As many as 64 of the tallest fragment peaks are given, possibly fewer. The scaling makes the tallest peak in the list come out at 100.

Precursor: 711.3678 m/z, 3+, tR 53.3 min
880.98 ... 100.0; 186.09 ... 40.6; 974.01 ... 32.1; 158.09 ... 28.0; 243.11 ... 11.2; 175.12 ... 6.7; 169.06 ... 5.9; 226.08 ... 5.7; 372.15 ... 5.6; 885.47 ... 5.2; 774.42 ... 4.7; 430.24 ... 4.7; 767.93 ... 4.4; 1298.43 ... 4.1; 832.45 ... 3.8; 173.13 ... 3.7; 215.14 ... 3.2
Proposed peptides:
1. NAGEPENTYILRPVFQQR | 90%
PTMs: none | Formula: C94H146N28O29 | Mass error: +0.2 ppm | Backbone bonds with an ion: 7 of 17
Ion assignments:
- 175.12: y(1)
- 774.42: y(6)
- 767.93: y(12)++
- 832.45: y(13)++
- 880.98: y(14)++
- 974.01: y(16)++
- 186.09: b(2)
- 243.11: b(3)
- 372.15: b(4)
- 169.06: b(2)-NH3
- 226.08: b(3)-NH3
- 158.09: a(2)

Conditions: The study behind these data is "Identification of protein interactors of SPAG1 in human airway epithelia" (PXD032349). The sample derives from Homo sapiens. The digesting enzyme was trypsin. Mass spectrometer Q Exactive HF, fragmentation HCD.